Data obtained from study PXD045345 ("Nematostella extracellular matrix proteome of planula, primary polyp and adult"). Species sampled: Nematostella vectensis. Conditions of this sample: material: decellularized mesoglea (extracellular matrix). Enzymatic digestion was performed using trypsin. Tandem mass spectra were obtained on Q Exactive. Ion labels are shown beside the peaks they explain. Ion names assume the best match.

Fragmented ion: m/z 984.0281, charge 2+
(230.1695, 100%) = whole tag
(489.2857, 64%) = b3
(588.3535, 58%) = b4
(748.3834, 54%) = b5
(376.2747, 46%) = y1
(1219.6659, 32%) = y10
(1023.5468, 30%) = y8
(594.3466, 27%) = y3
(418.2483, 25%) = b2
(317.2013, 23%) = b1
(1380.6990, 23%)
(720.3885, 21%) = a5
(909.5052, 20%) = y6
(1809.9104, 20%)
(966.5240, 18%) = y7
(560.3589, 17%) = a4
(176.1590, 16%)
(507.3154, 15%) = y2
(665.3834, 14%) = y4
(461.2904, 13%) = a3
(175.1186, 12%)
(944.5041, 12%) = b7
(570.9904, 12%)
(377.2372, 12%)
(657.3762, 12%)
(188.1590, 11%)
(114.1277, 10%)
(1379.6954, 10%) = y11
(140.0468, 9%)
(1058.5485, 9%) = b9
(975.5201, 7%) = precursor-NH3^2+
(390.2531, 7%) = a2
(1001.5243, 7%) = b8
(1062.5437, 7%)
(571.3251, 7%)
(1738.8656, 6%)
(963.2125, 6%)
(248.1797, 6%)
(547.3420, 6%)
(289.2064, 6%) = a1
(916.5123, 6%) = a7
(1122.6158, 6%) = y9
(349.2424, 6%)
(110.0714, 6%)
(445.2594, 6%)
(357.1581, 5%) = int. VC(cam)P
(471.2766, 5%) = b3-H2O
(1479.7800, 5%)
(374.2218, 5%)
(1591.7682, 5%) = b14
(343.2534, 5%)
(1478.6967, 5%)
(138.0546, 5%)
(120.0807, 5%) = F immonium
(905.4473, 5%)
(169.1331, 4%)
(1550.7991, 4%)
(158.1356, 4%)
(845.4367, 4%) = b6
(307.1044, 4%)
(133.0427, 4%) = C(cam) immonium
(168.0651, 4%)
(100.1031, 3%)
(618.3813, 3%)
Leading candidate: (tmt)-STAVC(cam)PVGGPFASMK(tmt), 0.99
Chemical formula: C81[13C]8H145N19[15N]2O24S2
Theoretical neutral mass: 1966.0422 Da
Error: -0.3 ppm
Matched intensity: 73%
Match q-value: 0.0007
Protein match: Uncharacterized protein (NEMVEDRAFT_v1g162091, A7RRZ1)
Protein positions: 141-155
Organism: Nematostella vectensis
Residues the ladder does not order: P10-F11